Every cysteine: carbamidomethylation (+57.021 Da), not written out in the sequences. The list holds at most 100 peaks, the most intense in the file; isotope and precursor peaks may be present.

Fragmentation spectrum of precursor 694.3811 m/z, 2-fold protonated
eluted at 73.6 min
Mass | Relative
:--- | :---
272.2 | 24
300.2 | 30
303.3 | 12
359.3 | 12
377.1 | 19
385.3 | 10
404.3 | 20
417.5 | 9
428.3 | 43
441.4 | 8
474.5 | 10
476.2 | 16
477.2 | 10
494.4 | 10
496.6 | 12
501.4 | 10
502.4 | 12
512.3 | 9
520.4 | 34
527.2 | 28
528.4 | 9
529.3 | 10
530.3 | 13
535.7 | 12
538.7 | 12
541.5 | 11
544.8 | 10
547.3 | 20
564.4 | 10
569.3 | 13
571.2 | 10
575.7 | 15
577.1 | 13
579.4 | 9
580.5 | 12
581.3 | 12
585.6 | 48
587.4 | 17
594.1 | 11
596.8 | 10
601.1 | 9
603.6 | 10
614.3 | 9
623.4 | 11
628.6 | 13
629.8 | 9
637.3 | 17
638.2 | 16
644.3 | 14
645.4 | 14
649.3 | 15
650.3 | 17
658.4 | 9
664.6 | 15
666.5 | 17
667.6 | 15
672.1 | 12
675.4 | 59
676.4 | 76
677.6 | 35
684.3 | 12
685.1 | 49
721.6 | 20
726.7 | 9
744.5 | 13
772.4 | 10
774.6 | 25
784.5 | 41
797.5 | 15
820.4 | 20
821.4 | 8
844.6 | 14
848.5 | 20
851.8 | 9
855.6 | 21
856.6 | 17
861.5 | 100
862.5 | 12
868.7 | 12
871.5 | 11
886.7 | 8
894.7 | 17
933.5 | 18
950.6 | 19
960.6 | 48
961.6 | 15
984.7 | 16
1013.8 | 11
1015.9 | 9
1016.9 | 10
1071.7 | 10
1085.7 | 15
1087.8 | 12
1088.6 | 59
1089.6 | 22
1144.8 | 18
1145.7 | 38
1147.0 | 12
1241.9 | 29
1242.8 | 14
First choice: LWQVSEQLTGVK
Posterior probability: 99%
Chemical formula: C63H102N16O19 | Monoisotopic mass: 1386.7507 Da | Share of listed intensity explained: 28% | Backbone bonds with an ion: 7 of 11 | From protein: Oxidoreductase, short chain dehydrogenase/reductase family (MXAN_0865, Q1DDZ7) | Location: 268-279 | Taxon: Myxococcus xanthus | Order not shown by the fragments: L1-W2, E6-Q7, G10-K12
Matched peaks: y(3) = 303.3; y(4) = 404.3; y(7) = 774.6; y(8) = 861.5; y(9) = 960.6; y(10) = 1088.6; b(2) = 300.2; b(3) = 428.3; b(4) = 527.2; b(5) = 614.3; b(7) = 871.5; a(2) = 272.2; prec-H2O²⁺ = 685.1; y(8) iso1 = 862.5; y(9) iso1 = 961.6; y(10) iso1 = 1089.6

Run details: Sample origin: Myxococcus xanthus DK 1622. Sample conditions: strain: DK1622; material: colony cells from interaction zone; medium: CTT agar (1.5%); pairing: wild type with wild type (non-boundary); genotype: wild type. Protease: trypsin. Precursors were fragmented using CID; instrument: LTQ Orbitrap Velos. Fragments were measured at unit resolution, so match them within 0.5 m/z.